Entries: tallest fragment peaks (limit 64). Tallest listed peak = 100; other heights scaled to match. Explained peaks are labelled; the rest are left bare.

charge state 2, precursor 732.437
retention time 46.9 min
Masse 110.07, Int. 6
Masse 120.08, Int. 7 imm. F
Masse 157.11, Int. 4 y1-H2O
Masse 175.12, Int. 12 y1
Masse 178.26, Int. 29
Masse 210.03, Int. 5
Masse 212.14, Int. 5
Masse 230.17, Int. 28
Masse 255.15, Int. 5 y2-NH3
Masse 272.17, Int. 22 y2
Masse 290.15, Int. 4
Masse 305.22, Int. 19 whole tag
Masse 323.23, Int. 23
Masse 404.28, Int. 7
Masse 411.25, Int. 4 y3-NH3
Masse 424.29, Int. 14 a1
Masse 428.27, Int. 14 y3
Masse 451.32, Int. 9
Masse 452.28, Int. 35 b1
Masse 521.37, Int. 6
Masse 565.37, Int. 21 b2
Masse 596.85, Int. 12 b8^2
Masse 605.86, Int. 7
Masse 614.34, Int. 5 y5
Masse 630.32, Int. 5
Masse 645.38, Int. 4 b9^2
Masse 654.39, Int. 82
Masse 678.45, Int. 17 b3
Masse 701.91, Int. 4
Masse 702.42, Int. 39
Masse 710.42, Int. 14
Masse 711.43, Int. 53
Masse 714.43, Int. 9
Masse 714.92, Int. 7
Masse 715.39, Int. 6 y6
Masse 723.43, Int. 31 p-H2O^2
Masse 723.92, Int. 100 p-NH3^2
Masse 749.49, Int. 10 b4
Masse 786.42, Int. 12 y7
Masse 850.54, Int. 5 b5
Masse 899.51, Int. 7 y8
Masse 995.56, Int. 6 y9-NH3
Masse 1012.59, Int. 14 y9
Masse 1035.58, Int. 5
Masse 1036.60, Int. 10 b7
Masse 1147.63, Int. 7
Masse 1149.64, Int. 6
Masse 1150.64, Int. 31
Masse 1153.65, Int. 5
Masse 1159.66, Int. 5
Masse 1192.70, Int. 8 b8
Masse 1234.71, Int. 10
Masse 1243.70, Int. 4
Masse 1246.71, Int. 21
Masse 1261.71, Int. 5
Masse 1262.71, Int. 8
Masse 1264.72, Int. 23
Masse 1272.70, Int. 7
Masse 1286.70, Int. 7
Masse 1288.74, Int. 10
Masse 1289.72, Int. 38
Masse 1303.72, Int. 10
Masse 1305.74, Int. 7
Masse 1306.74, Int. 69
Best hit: [TMTpro]-FLIATGERPR (confidence 0.99)
Mods: a TMTpro tag on the N-terminus
Calculated mass: 1462.8581 Da
Share of listed intensity explained: 39%
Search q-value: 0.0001
Protein: Thioredoxin reductase 1, cytoplasmic (Txnrd1, Q9JMH6)
Protein positions: 271-280
Stretches of unproven order: G6-E7

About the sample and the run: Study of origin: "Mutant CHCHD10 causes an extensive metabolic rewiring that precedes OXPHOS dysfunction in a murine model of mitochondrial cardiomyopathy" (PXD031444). The sample analysed here came from Mus musculus. The sample: material: heart. Peptides were generated by digestion with trypsin. Mass spectrometer Orbitrap Fusion Lumos, fragmentation HCD.